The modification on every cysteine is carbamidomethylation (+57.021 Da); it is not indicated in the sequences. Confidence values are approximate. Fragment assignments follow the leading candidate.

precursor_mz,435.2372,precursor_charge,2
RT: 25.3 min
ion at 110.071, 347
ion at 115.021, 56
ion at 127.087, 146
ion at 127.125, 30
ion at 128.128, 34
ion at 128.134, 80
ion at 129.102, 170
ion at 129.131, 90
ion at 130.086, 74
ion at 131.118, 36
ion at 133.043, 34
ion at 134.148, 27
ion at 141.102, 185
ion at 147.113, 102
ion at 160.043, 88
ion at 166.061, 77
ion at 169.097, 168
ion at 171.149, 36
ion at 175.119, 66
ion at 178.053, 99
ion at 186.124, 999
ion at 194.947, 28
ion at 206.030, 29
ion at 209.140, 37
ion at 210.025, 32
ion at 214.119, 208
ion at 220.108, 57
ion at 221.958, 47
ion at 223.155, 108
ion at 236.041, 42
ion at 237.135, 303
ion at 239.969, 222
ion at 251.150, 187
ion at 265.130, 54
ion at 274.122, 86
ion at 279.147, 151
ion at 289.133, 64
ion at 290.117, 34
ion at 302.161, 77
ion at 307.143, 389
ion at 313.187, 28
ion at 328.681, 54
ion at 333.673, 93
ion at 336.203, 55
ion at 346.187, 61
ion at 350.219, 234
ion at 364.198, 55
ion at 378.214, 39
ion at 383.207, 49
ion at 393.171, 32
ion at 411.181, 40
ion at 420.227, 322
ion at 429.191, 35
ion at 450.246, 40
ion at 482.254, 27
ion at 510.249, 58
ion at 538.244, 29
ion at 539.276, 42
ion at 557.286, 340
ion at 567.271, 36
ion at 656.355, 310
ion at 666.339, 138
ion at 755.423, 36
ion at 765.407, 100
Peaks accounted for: 110.071 imm H, 129.102 y1-H2O+, 130.086 y1-NH3+, 133.043 imm C(cam), 147.113 y1+, 186.124 a2+, 209.140 internal VH-CO, 214.119 b2+, 223.155 internal HL-CO, 237.135 internal VH, 251.150 internal HL, 274.122 internal LC, 279.147 y4++, 289.133 y2-H2O+, 290.117 y2-NH3+, 307.143 y2+, 313.187 b3+, 328.681 y5++, 336.203 internal VVH, 350.219 internal VHL, 378.214 y6++, 411.181 internal HLC, 420.227 y3+, 450.246 b4+, 510.249 internal VHLC, 539.276 y4-H2O+, 557.286 y4+, 656.355 y5+, 755.423 y6+
Best match: NVVHLCK [confident, 99%]
Modifications: only the fixed ones | Formula: C37H64N12O10S | Monoisotopic mass: 868.4589 Da | Precursor mass error: +1.1 ppm | Explained intensity: 66% | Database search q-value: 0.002 | Protein: Threonine synthase-like 2 (Thnsl2, Q80W22) | Position in protein: 88-94 | Species: Mus musculus | Observed mass: 868.460 Da

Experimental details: Species in the dataset: Acyrthosiphon pisum and Mus musculus. Experimental condition: material: tissue membrane protein fraction (pooled TMT mix of six tissues); tmt channels: kidney, heart, brain, liver, brown adipose tissue, white adipose tissue (2 replicates each), tissue mixture; extract: SDC-ACE enriched de-palmitoylated peptides; method: TMTpro labelling, high pH RP fractionation, Orbitrap Exploris 480, HCD; fraction: high pH fraction 03. Proteins were proteolysed with trypsin. Fragmentation technique: HCD.